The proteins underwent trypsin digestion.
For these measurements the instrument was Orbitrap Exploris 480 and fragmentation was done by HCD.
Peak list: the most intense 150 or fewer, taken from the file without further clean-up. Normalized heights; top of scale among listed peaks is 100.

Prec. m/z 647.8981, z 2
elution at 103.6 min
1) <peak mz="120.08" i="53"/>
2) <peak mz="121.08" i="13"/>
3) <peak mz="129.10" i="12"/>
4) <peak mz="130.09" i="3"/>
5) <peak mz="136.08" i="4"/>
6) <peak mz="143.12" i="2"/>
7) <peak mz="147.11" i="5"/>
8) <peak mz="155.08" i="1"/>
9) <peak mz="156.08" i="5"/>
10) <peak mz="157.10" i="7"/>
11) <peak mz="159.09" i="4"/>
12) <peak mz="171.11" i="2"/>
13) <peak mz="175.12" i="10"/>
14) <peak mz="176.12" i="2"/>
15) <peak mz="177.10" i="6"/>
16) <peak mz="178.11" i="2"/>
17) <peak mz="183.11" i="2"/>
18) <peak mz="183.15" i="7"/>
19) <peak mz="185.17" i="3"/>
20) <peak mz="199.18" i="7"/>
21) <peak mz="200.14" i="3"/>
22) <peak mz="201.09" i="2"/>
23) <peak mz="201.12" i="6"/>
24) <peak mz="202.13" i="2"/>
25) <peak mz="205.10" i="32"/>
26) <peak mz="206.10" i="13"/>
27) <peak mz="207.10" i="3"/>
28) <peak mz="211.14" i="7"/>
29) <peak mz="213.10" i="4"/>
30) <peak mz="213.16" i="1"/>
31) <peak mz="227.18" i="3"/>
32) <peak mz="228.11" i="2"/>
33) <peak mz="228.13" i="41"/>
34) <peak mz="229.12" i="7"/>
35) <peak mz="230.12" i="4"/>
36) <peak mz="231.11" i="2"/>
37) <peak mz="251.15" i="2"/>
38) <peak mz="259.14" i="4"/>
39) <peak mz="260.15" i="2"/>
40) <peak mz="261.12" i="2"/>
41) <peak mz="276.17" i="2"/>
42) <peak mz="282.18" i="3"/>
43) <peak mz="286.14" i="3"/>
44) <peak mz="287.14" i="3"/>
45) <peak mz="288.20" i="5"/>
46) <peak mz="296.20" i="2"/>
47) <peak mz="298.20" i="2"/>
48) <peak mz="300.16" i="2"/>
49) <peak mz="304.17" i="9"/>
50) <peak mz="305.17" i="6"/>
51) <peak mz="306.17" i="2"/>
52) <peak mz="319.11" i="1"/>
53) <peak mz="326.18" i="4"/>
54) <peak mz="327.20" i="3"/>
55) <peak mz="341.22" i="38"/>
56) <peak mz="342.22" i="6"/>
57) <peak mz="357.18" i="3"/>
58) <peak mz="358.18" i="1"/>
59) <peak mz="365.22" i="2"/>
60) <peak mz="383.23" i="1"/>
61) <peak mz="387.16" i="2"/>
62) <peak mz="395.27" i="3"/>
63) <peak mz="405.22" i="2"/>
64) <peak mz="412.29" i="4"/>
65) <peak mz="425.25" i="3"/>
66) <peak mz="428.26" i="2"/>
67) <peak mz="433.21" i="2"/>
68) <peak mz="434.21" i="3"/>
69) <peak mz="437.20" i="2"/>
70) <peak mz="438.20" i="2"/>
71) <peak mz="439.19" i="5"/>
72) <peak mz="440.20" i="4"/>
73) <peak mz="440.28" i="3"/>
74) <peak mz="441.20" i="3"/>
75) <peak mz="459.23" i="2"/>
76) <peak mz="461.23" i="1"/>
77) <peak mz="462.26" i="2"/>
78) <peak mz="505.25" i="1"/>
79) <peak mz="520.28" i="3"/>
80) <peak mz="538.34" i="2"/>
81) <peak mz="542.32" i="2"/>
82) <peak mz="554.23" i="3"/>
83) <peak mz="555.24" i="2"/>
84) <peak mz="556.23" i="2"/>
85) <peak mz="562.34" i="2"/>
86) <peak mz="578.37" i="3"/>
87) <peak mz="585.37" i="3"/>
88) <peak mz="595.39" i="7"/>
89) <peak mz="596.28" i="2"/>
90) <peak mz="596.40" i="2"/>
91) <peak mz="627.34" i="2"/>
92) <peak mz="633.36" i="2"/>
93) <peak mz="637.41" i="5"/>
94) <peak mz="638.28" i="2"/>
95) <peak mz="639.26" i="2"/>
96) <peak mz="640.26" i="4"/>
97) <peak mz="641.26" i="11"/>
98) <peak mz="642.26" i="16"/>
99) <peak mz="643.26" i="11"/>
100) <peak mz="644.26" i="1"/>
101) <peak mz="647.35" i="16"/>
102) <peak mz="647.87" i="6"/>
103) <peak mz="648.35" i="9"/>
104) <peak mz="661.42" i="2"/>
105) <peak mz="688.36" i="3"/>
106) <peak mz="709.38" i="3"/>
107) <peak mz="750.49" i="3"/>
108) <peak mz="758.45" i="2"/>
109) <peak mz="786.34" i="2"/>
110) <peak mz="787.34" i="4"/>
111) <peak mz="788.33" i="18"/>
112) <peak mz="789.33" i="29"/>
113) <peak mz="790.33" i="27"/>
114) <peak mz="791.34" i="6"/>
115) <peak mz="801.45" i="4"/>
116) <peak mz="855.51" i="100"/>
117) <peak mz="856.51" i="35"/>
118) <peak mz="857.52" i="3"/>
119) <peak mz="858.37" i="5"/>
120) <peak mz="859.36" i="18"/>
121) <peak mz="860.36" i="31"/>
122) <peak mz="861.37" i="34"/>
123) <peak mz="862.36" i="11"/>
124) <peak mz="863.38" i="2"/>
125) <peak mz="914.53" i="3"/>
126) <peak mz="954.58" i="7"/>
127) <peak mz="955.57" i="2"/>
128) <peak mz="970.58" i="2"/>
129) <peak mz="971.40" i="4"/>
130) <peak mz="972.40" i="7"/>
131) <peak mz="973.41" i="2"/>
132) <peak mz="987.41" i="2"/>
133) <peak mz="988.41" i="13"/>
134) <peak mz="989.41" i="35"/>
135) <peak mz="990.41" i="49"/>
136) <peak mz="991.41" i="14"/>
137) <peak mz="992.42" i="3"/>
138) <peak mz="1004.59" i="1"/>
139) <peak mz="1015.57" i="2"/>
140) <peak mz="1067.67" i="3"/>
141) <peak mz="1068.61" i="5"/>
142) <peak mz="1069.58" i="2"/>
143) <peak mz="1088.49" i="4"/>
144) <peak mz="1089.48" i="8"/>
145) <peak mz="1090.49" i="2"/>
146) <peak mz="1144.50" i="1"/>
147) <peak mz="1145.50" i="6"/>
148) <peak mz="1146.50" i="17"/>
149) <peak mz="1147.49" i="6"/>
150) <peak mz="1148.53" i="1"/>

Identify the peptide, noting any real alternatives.
1) LNLVPYPPLLR	secure, 99%

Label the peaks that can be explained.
[(175.12, "y1 +R"), (288.20, "y2 +L"), (595.39, "y5 +PPL"), (298.20, "y5++"), (758.45, "y6 +Y"), (855.51, "y7 +P"), (428.26, "y7++"), (954.58, "y8 +V"), (1067.67, "y9 +L"), (228.13, "b2 +LN"), (341.22, "b3 +L"), (440.28, "b4 +V"), (578.37, "y5-NH3"), (200.14, "a2"), (412.29, "a4"), (327.20, "internal NLV"), (136.08, "Imm-Y"), (176.12, "y1 isotope"), (342.22, "b3 isotope"), (596.40, "y5 isotope"), (856.51, "y7 isotope"), (857.52, "y7 2nd isotope")]

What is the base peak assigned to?
What appears at m/z 855.51 is y7, namely the last 7 residues (PYPPLLR), charge 1+.

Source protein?
SplA/ryanodine receptor domain and SOCS box containing 3 (Mrps34, D4ABM5), residues 191 to 201; it is shared, with other genes numbering 1.

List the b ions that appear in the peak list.
b2, b3 and b4.

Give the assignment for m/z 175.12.
The m/z 175.12 peak is y1, meaning the last residue (R), charge 1+.